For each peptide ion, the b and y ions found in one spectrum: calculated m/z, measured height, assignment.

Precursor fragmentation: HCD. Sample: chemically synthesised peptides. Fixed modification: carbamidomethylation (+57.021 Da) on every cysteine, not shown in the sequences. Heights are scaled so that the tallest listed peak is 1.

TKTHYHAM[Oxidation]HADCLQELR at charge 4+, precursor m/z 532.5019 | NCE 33
[
175.119:0.236 = y1+
230.150:0.143 = b2+
288.203:0.472 = y2+
331.198:0.033 = b3+
375.175:0.029 = b9+++
384.693:0.028 = b6++
398.854:0.009 = b10+++
417.246:0.531 = y3+
420.212:0.008 = b7++
437.196:0.216 = b11+++
468.257:0.048 = b4+
490.540:0.105 = b12+++
545.304:1.000 = y4+
562.259:0.120 = b9++
571.275:0.052 = y9++
597.777:0.055 = b10++
599.603:0.042 = y14+++
631.320:0.036 = b5+
633.286:0.163 = y15+++
644.792:0.010 = y10++
655.291:0.377 = b11++
658.388:0.240 = y5+
675.984:0.016 = y16+++
680.311:0.016 = y11++
735.306:0.312 = b12++
748.840:0.071 = y12++
768.379:0.025 = b6+
791.848:0.069 = b13++
818.419:0.186 = y6+
830.372:0.088 = y13++
933.446:0.154 = y7+
986.451:0.029 = b8+
1004.483:0.062 = y8+
1141.542:0.014 = y9+
]

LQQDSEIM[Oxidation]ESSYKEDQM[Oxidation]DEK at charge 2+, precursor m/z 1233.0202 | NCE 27
[
276.155:0.092 = y2+
485.235:0.032 = b4+
666.276:0.087 = y5+
701.310:0.040 = b6+
781.303:0.041 = y6+
814.394:0.027 = b7+
910.346:0.031 = y7+
990.906:0.064 = y16++
1038.441:0.038 = y8+
1201.504:1.000 = y9+
1288.536:0.028 = y10+
1375.568:0.028 = y11+
1504.611:0.036 = y12+
1651.646:0.048 = y13+
1764.730:0.029 = y14+
]

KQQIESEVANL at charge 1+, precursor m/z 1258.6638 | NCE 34
[
385.219:0.581 = b3+
498.303:0.620 = b4+
627.346:0.624 = b5+
714.378:0.329 = b6+
843.421:0.879 = b7+
942.489:1.000 = b8+
1013.526:0.626 = b9+
1127.569:0.310 = b10+
]